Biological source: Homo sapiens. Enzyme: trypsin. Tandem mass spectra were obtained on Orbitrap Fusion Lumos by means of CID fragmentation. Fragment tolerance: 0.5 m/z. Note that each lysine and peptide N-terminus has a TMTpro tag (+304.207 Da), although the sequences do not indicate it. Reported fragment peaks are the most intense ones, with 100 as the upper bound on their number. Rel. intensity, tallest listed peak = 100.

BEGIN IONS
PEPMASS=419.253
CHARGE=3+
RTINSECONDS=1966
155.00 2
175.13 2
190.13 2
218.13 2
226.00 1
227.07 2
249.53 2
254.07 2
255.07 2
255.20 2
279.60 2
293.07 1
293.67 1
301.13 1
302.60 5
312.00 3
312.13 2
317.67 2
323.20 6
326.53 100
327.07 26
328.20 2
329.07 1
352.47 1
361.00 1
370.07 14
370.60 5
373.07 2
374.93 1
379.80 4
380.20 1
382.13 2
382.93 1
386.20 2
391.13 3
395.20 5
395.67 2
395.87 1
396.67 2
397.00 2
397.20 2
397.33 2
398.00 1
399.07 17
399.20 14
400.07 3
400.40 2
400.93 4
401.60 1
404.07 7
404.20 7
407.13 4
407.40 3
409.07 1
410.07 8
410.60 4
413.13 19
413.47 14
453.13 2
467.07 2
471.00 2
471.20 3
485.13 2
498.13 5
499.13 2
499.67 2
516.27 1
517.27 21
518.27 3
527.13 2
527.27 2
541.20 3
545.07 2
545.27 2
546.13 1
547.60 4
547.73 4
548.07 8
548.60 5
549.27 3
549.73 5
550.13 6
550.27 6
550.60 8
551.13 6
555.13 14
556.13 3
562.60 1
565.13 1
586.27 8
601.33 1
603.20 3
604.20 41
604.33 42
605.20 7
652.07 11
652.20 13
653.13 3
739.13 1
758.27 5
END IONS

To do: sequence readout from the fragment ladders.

For precursor m/z 419.253 and charge 3+: neutral mass 1254.737 Da.

Reading the y ions from the C-terminus, with water plus a proton (19.018) as the start:
y2 312.00: +292.98 = a gap that could be H + R
y3 399.07: +87.07 = S
y4 498.13: +99.06 = V
y5 555.13: +57.00 = G
y6 652.20: +97.07 = P
Subtract the last y ion from the whole peptide (MH+): 603.54 = a gap that could be L/I + W, after taking off the terminal +304.21

The b ladder begins at 1.007 (a proton) and is read from the N-terminus:
b1 404.20: +403.19 = V with the terminal +304.21
b2 517.27: +113.07 = L/I
b3 604.33: +87.06 = S
b5 758.27: +153.94 = a gap that could be G + P

From these steps alone: VLSPGVS<292.98>. Any L could be I.

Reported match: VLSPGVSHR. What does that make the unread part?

HR weighs 293.160, for the gap of 292.98.
Calculated mass 1254.737 Da; observed 1254.737 Da.

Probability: 0.99
Interpreted peaks: 312.00 is y2; 326.53 is y6 2+; 370.07 is y7 2+; 399.07 is y3; 404.20 is b1; 413.13 is parent-H2O 3+; 498.13 is y4; 517.27 is b2; 518.27 is b2 iso1; 555.13 is y5; 556.13 is y5 iso1; 604.33 is b3; 605.20 is b3 iso1; 652.20 is y6; 653.13 is y6 iso1; 758.27 is b5